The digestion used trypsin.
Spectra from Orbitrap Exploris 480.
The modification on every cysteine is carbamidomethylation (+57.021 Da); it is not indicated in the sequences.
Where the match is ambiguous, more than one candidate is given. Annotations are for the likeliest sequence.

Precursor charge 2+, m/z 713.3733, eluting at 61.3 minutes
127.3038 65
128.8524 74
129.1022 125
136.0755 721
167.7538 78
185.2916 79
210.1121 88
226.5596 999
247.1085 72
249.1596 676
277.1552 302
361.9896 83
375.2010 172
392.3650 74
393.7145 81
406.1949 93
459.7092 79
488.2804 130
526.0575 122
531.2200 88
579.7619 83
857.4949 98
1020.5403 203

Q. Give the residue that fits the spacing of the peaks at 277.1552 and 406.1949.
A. Observed difference: 129.0397. Matching residue: glutamate (E). Residue mass: 129.0426.

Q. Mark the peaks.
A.
375.2010,y3 +NNK
488.2804,y4 +I
857.4949,y7 +QQL
1020.5403,y8 +Y
277.1552,b2 +YL
406.1949,b3 +E
129.1022,y1-H2O
249.1596,a2
136.0755,imm Y

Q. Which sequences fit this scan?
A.
1. YLEYQQLINNK | 0.99

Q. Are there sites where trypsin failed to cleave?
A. No site was missed.

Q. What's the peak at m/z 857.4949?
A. m/z 857.4949: y7, the last 7 residues (QQLINNK), charge 1+.

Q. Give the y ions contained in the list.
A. y3, y4, y7 and y8.

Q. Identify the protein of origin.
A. Outer membrane protein (Ferpe_0327, H9UAC5), residues 78 to 88.